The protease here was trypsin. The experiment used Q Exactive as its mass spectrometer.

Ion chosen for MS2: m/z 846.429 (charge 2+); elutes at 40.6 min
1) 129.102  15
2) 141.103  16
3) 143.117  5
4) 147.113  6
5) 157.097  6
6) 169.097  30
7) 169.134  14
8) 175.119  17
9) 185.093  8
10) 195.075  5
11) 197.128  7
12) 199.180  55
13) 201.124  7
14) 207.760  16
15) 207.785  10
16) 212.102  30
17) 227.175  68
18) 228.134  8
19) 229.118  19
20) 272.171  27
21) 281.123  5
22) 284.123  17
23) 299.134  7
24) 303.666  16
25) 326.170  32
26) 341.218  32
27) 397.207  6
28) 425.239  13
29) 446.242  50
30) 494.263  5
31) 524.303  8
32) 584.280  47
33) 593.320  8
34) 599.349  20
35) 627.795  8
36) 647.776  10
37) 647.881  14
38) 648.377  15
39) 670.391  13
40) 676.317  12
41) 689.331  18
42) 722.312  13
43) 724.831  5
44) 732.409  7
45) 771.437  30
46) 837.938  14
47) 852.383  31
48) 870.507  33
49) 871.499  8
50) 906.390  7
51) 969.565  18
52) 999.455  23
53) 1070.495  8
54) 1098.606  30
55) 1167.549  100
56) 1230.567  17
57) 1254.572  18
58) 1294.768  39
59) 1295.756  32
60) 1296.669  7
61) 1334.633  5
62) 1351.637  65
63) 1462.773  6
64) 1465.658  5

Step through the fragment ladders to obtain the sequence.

For the precursor at m/z 846.429 in charge state 2+, the neutral mass is 1690.843 Da.

In the y series, reading runs from the C-terminus and begins at water plus a proton (19.018):
y1 147.113: +128.095 = K
y? 446.242: +299.129 = a gap, left open
y? 689.331: +243.089 = a gap that may be D + Q, or E + N, or G + W (this step gives no order)
y? 852.383: +163.052 = Y
y? 999.455: +147.072 = F
y? 1070.495: +71.040 = A
y? 1167.549: +97.054 = P
y? 1254.572: +87.023 = S
y? 1351.637: +97.065 = P
Last y ion to whole peptide (MH+): 340.21 = a gap, left open

The b ions, taken from the N-terminus, build up from a proton (1.007):
b2 227.175: +226.168 = tentatively L/I + L/I
b3 341.218: +114.043 = N

These steps get as far as [226.168]NPSPAFY[243.089][299.129]K, leaving the gaps open.

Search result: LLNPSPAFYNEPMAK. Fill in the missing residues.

226.168 = LL (calculated 226.168)
243.089 = NE (calculated 243.086)
299.129 = PMA (calculated 299.130)
The peptide's calculated mass is 1690.839 Da.

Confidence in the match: secure
Peak annotations: y1 147.113 | y4 446.242 | y6 689.331 | y7 852.383 | y8 999.455 | y9 1070.495 | y10 1167.549 | y10²⁺ 584.280 | y11 1254.572 | y11²⁺ 627.795 | y12 1351.637 | y12²⁺ 676.317 | y13 1465.658 | b2 227.175 | b3 341.218 | y1-H2O 129.102 | y2-NH3 201.124 | y13-NH3²⁺ 724.831 | a2 199.180 | int(PA-CO) 141.103 | int(PS-CO) 157.097 | int(PA) 169.097 | int(PS) 185.093 | int(NP) 212.102 | int(LN) 228.134 | int(NPS-H2O) 281.123 | int(NPS) 299.134 | int(PAFYNE) 722.312